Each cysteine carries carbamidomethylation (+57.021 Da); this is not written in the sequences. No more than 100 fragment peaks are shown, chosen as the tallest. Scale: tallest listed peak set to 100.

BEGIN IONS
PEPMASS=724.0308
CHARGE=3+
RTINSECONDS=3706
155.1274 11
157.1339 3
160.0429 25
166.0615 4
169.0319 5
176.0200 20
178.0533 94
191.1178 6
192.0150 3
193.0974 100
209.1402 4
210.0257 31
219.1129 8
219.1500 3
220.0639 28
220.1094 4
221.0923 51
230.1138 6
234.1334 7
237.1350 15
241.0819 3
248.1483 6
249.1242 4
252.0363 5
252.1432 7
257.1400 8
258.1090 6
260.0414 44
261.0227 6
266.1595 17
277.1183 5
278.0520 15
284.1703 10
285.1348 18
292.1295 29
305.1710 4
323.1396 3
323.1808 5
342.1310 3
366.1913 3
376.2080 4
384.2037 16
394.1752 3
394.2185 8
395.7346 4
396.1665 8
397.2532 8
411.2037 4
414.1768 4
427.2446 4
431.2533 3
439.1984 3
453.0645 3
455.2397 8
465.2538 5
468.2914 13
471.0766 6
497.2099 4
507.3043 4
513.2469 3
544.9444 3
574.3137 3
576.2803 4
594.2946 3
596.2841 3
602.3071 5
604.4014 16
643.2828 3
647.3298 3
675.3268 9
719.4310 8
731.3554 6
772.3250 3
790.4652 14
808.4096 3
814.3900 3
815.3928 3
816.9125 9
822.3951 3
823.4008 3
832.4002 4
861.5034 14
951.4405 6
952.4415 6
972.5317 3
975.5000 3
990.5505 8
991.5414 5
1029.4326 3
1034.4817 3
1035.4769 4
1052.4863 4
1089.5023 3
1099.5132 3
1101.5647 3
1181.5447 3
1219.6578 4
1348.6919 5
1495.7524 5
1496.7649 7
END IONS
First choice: GYAFVHFETQEAADK[Label:13C(6)15N(2)]AIEK[Label:13C(6)15N(2)]
How sure: 99%
PTMs: a heavy SILAC label on K15 and a heavy SILAC label on K19 | Error: -0.4 ppm | Share of listed intensity explained: 48% | Cleavages seen: 17 of 18 | Protein: Polyadenylate-binding protein 4 (PABPC4, Q13310) | Residues: 139-157 | Taxon: Homo sapiens | Observed mass: 2169.071 Da
Interpreted peaks: 155.1274 y1, 284.1703 y2, 397.2532 y3, 468.2914 y4, 604.4014 y5, 719.4310 y6, 790.4652 y7, 395.7346 y7²⁺, 861.5034 y8, 431.2533 y8²⁺, 990.5505 y9, 1219.6578 y11, 1348.6919 y12, 1495.7524 y13, 816.9125 y14²⁺, 975.5000 y17²⁺, 221.0923 b2, 292.1295 b3, 439.1984 b4, 675.3268 b6, 822.3951 b7, 951.4405 b8, 1052.4863 b9, 266.1595 y2-H2O, 972.5317 y9-H2O, 808.4096 y14-NH3²⁺, 1034.4817 b9-H2O, 193.0974 a2, 411.2037 a4, 647.3298 a6, 258.1090 int. AAD, 323.1808 int. ADK[Label:13C(6)15N(2)], 384.2037 int. FVH, 394.2185 int. AADK[Label:13C(6)15N(2)], 396.1665 int. HFE-H2O, 414.1768 int. HFE, 455.2397 int. AFVH, 513.2469 int. VHFE, 823.4008 b7+i, 952.4415 b8+i, 1035.4769 b9-H2O+i, 1496.7649 y13+i

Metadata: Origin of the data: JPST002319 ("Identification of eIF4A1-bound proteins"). This one is from Homo sapiens. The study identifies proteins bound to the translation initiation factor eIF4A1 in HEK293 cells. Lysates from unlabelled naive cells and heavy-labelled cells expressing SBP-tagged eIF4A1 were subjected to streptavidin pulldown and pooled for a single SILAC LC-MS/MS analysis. The sample: strain: HEK293; material: cells; extract: streptavidin pulldown; silac mix: light naive cells vs heavy SBP-tagged eIF4A1-expressing cells. Protease for the digest: trypsin. The measurements were made on Q Exactive.